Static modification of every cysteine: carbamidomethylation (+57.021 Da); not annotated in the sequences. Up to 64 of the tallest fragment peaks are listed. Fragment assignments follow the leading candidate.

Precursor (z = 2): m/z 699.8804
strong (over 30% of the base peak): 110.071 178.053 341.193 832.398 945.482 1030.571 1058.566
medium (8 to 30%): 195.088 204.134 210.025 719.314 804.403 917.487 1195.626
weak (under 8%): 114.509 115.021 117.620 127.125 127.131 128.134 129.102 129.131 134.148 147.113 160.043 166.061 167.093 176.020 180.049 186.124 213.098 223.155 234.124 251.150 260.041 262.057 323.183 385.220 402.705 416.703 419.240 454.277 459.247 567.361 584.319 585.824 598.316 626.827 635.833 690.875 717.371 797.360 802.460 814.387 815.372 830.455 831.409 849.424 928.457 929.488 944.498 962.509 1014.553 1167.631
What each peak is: 147.113 [y1 +K]; 204.134 [y2 +G]; 341.193 [y3 +H]; 454.277 [y4 +L]; 567.361 [y5 +L]; 585.824 [y10 2+]; 385.220 [b3 +LDR]; 719.314 [b6 +CSS]; 832.398 [b7 +I]; 416.703 [b7 2+]; 945.482 [b8 +L]; 1058.566 [b9 +L]; 1195.626 [b10 +H]; 598.316 [b10 2+]; 626.827 [b11 2+ +G]; 129.102 [y1-H2O]; 186.124 [y2-H2O]; 323.183 [y3-H2O]; 814.387 [b7-H2O]; 815.372 [b7-NH3]; 928.457 [b8-NH3]; 804.403 [a7]; 917.487 [a8]; 1030.571 [a9]; 1167.631 [a10]; 690.875 [precursor-H2O 2+]; 167.093 [int. HG-CO]; 195.088 [int. HG]; 223.155 [int. LH-CO]; 251.150 [int. LH]; 110.071 [imm(H)]
Possible peptides:
* LDRCSSILLHGK	0.99
Chemical formula: C59H103N19O18S
Theoretical neutral mass: 1397.7449 Da
Explained intensity: 78%
Bonds covered: 8 of 11
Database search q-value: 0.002
Termini: one end was not made by the enzyme

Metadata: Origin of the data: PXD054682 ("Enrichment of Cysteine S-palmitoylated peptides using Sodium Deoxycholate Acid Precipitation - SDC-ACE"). Species listed for the study: Acyrthosiphon pisum and Mus musculus. The peptides result from digestion with trypsin. Acquired with HCD fragmentation.